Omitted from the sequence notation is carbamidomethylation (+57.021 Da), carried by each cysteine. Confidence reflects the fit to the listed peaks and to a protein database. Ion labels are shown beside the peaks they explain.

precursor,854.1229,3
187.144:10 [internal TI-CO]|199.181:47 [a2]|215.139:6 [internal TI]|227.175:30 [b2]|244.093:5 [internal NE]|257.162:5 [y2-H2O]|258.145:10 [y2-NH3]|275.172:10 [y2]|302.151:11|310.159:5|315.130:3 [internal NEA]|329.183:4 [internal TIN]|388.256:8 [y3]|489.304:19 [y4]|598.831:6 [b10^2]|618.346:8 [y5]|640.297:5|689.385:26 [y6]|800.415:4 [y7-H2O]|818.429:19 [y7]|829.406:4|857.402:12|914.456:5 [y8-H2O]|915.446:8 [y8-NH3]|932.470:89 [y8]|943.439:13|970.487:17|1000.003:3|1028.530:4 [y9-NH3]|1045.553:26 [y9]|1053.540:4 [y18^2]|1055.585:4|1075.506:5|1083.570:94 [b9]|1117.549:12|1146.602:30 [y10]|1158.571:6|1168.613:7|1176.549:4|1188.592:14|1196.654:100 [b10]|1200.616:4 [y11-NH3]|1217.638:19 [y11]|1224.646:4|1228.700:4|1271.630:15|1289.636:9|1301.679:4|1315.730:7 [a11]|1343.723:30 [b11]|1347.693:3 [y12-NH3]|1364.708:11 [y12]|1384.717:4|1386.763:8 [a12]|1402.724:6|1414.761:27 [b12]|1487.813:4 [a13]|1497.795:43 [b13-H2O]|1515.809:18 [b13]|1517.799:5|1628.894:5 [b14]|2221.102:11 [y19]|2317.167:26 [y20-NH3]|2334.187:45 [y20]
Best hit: IIIDEVRDEIFATINEAETLQK (near certain, 99%)
Elemental formula: C113H186N28O39
Share of listed intensity explained: 83%
Backbone bonds with an ion: 15 of 21
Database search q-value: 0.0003
Protein's organism: Saccharomyces cerevisiae
Precursor neutral mass: 2559.347 Da
Order not fixed by the main ion series: E5-E9, Q21-K22

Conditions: The biological source of the sample is Saccharomyces cerevisiae. Sample details: material: affinity pull-down eluate. Digested with trypsin. Spectrometer: Orbitrap Fusion Lumos. Fragment peaks have been charge-reduced to 1+ wherever their charge could be determined.